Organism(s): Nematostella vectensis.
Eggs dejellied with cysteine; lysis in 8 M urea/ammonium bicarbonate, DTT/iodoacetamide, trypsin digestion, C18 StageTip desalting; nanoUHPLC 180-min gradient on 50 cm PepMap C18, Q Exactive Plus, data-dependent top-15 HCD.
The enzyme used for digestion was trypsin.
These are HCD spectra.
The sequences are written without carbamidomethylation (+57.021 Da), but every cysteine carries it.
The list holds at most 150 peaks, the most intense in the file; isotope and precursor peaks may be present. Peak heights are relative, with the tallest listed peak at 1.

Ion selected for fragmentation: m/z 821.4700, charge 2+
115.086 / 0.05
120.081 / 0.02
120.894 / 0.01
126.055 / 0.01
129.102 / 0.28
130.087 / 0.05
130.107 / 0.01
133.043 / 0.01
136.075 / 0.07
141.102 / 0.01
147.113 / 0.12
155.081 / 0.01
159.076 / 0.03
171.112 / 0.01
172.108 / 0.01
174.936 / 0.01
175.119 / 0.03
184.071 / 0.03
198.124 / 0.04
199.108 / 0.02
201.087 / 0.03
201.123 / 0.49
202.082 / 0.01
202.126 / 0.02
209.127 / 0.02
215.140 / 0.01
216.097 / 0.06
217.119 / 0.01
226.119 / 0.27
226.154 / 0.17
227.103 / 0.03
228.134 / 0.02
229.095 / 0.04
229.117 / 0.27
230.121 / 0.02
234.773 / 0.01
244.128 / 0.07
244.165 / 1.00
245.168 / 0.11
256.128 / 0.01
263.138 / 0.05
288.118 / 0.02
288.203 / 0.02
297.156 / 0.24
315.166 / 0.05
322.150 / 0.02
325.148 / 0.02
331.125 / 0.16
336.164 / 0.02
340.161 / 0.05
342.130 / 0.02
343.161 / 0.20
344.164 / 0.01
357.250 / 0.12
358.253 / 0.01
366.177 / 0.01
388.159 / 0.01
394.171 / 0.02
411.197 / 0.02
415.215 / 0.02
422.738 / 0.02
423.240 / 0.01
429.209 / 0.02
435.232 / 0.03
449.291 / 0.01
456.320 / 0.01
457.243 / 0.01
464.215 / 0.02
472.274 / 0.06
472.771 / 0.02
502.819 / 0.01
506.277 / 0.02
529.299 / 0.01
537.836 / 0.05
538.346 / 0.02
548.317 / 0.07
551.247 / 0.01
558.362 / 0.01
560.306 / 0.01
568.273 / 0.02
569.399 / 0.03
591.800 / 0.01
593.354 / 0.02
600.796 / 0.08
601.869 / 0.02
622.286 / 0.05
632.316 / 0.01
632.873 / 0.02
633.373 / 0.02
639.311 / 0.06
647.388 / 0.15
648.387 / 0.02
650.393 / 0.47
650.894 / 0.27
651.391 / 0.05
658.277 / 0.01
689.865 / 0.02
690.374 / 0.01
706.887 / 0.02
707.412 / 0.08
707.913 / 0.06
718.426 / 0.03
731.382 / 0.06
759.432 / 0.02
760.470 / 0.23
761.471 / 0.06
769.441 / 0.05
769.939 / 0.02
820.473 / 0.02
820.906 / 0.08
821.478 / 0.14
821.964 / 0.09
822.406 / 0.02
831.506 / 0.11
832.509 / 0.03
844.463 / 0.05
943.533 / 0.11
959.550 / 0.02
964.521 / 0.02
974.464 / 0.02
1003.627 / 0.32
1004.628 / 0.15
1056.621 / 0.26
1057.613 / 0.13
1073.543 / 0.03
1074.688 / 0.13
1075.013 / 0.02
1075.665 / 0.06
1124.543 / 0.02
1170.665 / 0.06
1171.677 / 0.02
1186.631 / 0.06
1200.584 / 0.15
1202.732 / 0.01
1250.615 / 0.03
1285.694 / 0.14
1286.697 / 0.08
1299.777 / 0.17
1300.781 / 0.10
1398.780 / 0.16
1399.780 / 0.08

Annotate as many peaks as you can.
147.113: y1 +K
244.165: y2 +P
357.250: y3 +I
456.320: y4 +V
569.399: y5 +L
1003.627: y9
1074.688: y10 +A
537.836: y10^2
1202.732: y11 +Q
601.869: y11^2
1299.777: y12 +P
650.393: y12^2
707.412: y13^2 +N
229.117: b2 +DI
343.161: b3 +N
568.273: b5 +PQ
639.311: b6 +A
974.464: b9 +PTH
1073.543: b10 +V
1186.631: b11 +L
1285.694: b12 +V
1398.780: b13 +I
129.102: y1-H2O
130.087: y1-NH3
226.154: y2-H2O
593.354: y11-NH3^2
325.148: b3-H2O
551.247: b5-NH3
622.286: b6-NH3
201.123: a2
315.166: a3
171.112: PT-CO internal
198.124: PQ-CO internal
199.108: PT internal
226.119: PQ internal
228.134: IN internal
297.156: PQA internal
336.164: PTH internal
340.161: NPQ internal
411.197: NPQA internal
435.232: PTHV internal
548.317: PTHVL internal
632.316: PQAPTH internal
647.388: PTHVLV internal
130.107: y1-H2O 13C
202.126: a2 13C
230.121: b2 13C
245.168: y2 13C
344.164: b3 13C
358.253: y3 13C
648.387: PTHVLV internal 13C
650.894: y12^2 13C
651.391: y12^2 13C2
707.913: y13^2 13C
1004.628: y9 13C
1286.697: b12 13C
1300.781: y12 13C
1399.780: b13 13C

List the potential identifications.
- DINPQAPTHVLVIPK, probability 0.99